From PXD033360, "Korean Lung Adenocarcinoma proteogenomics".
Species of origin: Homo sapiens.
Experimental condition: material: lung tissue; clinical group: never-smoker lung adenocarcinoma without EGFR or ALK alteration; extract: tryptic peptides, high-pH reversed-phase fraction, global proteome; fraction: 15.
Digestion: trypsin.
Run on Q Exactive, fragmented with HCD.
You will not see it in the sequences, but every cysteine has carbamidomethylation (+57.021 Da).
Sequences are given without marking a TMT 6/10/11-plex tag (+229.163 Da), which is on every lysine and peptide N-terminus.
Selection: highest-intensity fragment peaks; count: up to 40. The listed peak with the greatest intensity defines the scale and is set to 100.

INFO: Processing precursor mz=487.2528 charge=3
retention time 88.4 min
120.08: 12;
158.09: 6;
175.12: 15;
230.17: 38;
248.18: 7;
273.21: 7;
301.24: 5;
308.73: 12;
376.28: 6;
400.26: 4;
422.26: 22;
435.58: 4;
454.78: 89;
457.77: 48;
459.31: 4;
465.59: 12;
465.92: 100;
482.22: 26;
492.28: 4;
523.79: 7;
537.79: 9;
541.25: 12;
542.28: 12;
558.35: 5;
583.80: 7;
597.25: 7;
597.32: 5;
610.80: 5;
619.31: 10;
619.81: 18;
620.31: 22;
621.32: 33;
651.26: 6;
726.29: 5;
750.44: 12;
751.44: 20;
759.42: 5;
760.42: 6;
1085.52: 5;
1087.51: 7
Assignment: M(+15.99)KEDCFR (prob. 90%)
Modifications: oxidation on M1; Molecular formula: C56[13C]8H104N14[15N]2O18S2; Calculated monoisotopic mass: 1458.7365 Da; Explained intensity: 35%; Taxon: Homo sapiens; Measured neutral mass: 1458.737 Da; Order taken from the database: C5-F6
Peak identities:
120.08,immonium F
158.09,y1-NH3
175.12,y1
230.17,tag ion
465.92,precursor-CH4SO^3
482.22,y3
542.28,y6^2
597.25,y4
726.29,y5